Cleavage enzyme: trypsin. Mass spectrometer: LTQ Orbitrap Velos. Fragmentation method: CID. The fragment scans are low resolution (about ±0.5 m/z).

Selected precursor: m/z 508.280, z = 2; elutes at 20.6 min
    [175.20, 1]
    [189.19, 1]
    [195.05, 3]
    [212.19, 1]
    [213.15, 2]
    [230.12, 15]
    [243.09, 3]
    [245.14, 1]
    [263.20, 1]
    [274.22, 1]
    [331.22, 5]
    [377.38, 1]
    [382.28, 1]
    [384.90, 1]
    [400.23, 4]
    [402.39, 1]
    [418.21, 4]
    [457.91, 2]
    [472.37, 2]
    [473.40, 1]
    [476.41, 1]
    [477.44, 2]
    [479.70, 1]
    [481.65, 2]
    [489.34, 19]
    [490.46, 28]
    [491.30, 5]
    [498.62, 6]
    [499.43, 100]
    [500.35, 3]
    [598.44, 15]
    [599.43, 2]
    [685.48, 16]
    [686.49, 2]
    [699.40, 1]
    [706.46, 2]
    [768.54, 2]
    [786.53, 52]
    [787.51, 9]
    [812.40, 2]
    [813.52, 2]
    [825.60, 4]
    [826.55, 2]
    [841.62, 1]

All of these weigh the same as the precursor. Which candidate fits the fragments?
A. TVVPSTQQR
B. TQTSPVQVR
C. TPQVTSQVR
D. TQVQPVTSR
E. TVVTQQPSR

Answer: B
The b and y ions that match come to 3 for A, 11 for B, 7 for C, 5 for D and 3 for E.

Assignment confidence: 0.98
Explained peaks: parent-H2O 2+ at 499.43, y7 at 786.53, y6 at 685.48, b2 at 230.12, y5 at 598.44, y7 isotope at 787.51, b3 at 331.22, b4-H2O at 400.23, b4 at 418.21, y6 isotope at 686.49, y7-H2O at 768.54, y5 isotope at 599.43